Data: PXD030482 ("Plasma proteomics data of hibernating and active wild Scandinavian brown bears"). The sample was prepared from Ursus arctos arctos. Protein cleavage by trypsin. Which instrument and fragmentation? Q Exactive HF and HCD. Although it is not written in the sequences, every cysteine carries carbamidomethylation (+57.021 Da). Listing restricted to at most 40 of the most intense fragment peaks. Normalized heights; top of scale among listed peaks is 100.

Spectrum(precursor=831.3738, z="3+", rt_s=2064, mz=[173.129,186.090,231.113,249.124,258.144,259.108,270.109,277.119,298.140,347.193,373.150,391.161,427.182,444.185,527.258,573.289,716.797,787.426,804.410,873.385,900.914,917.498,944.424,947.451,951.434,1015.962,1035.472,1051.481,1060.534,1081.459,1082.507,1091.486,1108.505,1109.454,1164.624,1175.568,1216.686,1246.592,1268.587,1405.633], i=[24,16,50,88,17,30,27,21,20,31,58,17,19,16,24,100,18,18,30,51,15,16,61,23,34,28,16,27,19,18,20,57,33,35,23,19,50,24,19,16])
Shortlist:
#1 EFNAETFTFHADLCTLPEAEK with a sodium ion in place of a proton (+21.982 Da) (unlocalised) - high, 90%
Neutral mass: 2491.100 Da
Marked peaks: a2 (249.124) | y2-H2O (258.144) | b2-H2O (259.108) | b2 (277.119) | int. PEA (298.140) | y3 (347.193) | b3-H2O (373.150) | b3 (391.161) | int. PEAE (427.182) | b4-H2O (444.185) | y5 (573.289) | b12^2+ (716.797) | y7 (787.426) | y15^2+ (900.914) | y8 (947.451) | y16^2+ (951.434) | y17^2+ (1015.962) | y18^2+ (1051.481) | y9 (1060.534) | y19^2+ (1108.505) | y11 (1268.587) | y12 (1405.633)